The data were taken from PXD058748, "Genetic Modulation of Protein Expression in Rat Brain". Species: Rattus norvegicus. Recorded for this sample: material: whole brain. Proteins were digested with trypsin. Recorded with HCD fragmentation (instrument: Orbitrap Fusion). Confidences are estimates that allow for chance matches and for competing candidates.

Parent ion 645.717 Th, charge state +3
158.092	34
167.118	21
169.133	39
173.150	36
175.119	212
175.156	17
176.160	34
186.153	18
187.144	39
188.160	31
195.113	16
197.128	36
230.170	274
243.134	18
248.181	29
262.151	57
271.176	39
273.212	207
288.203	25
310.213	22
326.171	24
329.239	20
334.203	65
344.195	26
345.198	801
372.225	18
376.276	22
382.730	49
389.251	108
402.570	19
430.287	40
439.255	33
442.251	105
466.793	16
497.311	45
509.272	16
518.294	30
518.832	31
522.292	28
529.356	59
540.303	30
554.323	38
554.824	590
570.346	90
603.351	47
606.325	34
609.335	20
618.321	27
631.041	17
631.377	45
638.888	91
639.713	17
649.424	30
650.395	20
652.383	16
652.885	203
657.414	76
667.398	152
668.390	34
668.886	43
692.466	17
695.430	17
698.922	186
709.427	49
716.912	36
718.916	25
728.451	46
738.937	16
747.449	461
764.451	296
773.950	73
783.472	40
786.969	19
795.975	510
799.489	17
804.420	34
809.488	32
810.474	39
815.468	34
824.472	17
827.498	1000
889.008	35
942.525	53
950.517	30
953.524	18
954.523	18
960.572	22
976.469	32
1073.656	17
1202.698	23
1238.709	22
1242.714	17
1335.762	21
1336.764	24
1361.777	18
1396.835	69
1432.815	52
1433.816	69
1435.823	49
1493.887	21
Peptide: [TMT6plex]-DPPPK[TMT6plex]DPVIETIR
ID confidence: near certain, 99%
Modified residues: a TMT 6/10/11-plex tag on the N-terminus and a TMT 6/10/11-plex tag on K5
Chemical formula: C82[13C]8H149N19[15N]2O25
Explained intensity: 75%
Cleavages seen: 12 of 12
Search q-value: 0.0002
Neutral mass: 1934.129 Da
Fragment ions: [(827.498, "y_7"), (345.198, "b_1"), (554.824, "b_6^2"), (795.975, "y_12^2"), (747.449, "y_11^2"), (764.451, "PPPK[TMT6plex]D internal"), (230.170, "whole tag"), (175.119, "y_1"), (652.885, "b_8^2"), (698.922, "y_10^2"), (667.398, "PPK[TMT6plex]D internal"), (389.251, "y_3"), (442.251, "b_2"), (570.346, "PK[TMT6plex]D internal"), (773.950, "b_10^2"), (1396.835, "y_10"), (942.525, "y_8"), (709.427, "b_9^2"), (603.351, "b_7^2"), (631.377, "y_5"), (497.311, "b_5^2"), (169.133, "PV-28 internal"), (271.176, "y_2-17"), (810.474, "y_7-17"), (197.128, "PV internal"), (815.468, "b_11-18^2"), (158.092, "y_1-17"), (439.255, "PVIE internal"), (809.488, "y_7-18"), (518.294, "y_4"), (540.303, "PVIET internal"), (649.424, "PPPK[TMT6plex] internal"), (288.203, "y_2"), (310.213, "PVI internal"), (167.118, "PP-28 internal"), (1493.887, "y_11"), (650.395, "y_9^2"), (786.969, "y_12-18^2"), (372.225, "y_3-17"), (243.134, "IE internal"), (639.713, "parent-18^3"), (824.472, "b_11^2"), (195.113, "PP internal"), (738.937, "y_11-17^2")]